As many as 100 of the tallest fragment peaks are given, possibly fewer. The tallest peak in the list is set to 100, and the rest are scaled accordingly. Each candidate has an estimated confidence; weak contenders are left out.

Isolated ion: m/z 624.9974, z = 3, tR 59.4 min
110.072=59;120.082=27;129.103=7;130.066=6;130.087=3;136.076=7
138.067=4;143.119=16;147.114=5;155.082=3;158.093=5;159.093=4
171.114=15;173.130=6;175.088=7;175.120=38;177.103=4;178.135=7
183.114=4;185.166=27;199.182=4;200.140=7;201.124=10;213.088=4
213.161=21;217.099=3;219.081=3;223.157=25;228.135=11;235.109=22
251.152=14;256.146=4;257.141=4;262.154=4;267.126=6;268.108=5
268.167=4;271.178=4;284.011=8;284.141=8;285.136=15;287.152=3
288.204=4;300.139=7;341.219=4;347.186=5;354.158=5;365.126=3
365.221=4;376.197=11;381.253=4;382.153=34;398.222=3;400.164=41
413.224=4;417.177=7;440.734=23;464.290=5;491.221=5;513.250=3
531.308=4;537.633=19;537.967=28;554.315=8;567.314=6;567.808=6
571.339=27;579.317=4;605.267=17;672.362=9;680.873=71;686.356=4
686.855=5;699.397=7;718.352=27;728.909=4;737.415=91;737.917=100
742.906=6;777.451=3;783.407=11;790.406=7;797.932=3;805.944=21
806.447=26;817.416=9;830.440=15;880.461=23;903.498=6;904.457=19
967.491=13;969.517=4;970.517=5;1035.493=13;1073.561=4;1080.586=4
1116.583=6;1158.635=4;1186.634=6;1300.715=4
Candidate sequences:
* DFHINLFRMQPWLR, 99%
Mods: none; Molecular formula: C88H129N25O19S; Mass error: +4.6 ppm; Matched intensity: 62%; Cleavages seen: 9 of 13; Protein match: Complement C2 (C2, P06681); Taxon: Homo sapiens
Labelled peaks:
* 110.072 = imm H
* 120.082 = imm F
* 158.093 = y1-NH3
* 159.093 = imm W
* 175.120 = y1
* 200.140 = IN-CO internal
* 223.157 = HI-CO internal
* 228.135 = IN internal
* 235.109 = a2
* 251.152 = HI internal
* 256.146 = PW-CO internal
* 257.141 = FH-CO internal
* 271.178 = y2-NH3
* 284.141 = PW internal
* 285.136 = FH internal
* 288.204 = y2
* 341.219 = INL internal
* 382.153 = b3-H2O
* 398.222 = FHI internal
* 400.164 = b3
* 513.250 = b4
* 531.308 = NLFR internal
* 537.633 = y12+++
* 537.967 = y12+++ iso1
* 554.315 = y4-NH3
* 567.314 = y8++
* 571.339 = y4
* 672.362 = y10-NH3++
* 680.873 = y10++
* 699.397 = y5
* 728.909 = y11-NH3++
* 737.415 = y11++
* 737.917 = y11++ iso1
* 805.944 = y12++
* 806.447 = y12++ iso1
* 830.440 = y6
* 969.517 = y7-NH3
* 970.517 = y7-NH3 iso1
* 1116.583 = y8-NH3
Likely also present: AVISPGFDVFAK, charge 2, m/z 625.85; its peaks: y1 147.114, b2 171.114, y3 365.221, y4 464.290, y5 579.317, y7 783.407, y8 880.461, y9 967.491

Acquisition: The sample under study is from Homo sapiens. Digest: trypsin. Fragmentation | HCD.